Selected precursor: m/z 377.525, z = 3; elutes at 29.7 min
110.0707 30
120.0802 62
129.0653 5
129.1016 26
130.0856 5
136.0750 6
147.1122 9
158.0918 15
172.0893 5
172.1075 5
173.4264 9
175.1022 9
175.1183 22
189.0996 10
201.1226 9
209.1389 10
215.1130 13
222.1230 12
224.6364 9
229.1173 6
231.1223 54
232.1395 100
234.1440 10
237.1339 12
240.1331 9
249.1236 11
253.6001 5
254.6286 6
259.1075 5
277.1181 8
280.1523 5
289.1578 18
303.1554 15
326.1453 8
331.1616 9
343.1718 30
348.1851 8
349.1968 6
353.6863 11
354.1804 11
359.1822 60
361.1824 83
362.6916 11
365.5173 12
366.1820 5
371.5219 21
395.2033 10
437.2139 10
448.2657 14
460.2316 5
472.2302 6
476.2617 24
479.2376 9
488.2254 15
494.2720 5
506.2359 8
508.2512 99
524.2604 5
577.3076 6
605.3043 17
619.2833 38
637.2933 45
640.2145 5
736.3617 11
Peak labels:
ion	m/z
y1	175.1183
y2	232.1395
y3	361.1824
y4	508.2512
y4²⁺	254.6286
y5	637.2933
y6	736.3617
y7²⁺	437.2139
b3	395.2033
b4	494.2720
y1-NH3	158.0918
y2-NH3	215.1130
y3-H2O	343.1718
y3-H2O²⁺	172.0893
y5-H2O	619.2833
b2-H2O	240.1331
b3-H2O²⁺	189.0996
b4-H2O	476.2617
b5-H2O	605.3043
b5-H2O²⁺	303.1554
precursor-H2O³⁺	371.5219
int. VE-CO	201.1226
int. HV-CO	209.1389
int. VE	229.1173
int. HV	237.1339
int. EF-CO	249.1236
int. EF-H2O	259.1075
int. EF	277.1181
imm H	110.0707
imm F	120.0802
Best hit: EKHVEFEGR
Probability: 99%
Modified residues: none; Bonds covered: 7 of 8; Source protein: Lysine--tRNA ligase (lysS, A0ABV1D6N3); Taxon: Enterocloster hominis; Observed mass: 1129.553 Da

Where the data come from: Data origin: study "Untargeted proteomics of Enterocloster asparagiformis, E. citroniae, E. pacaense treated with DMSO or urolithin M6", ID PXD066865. The proteins were cleaved with trypsin. Measured on Orbitrap Fusion.